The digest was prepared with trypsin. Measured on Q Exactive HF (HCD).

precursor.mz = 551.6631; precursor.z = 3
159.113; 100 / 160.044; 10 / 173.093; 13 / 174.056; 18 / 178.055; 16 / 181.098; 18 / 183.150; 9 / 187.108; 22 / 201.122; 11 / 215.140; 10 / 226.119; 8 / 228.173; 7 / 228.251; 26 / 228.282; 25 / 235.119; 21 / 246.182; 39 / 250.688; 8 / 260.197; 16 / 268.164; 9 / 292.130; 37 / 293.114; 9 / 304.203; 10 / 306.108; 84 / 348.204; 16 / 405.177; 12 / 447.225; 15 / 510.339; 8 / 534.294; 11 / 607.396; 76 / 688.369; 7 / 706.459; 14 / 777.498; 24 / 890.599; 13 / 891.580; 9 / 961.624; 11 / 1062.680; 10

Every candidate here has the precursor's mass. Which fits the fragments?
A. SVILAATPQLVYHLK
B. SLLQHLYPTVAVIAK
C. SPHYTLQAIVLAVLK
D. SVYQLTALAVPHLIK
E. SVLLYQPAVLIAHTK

Candidate D.

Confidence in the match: 99%
Fragment assignments: 260.197 = y2, 510.339 = y4, 607.396 = y5, 304.203 = y5^2+, 706.459 = y6, 777.498 = y7, 890.599 = y8, 961.624 = y9, 1062.680 = y10, 187.108 = b2, 159.113 = a2, 173.093 = internal TA, 215.140 = internal LT, 235.119 = internal PH, 268.164 = internal AVP, 292.130 = internal YQ, 348.204 = internal PHL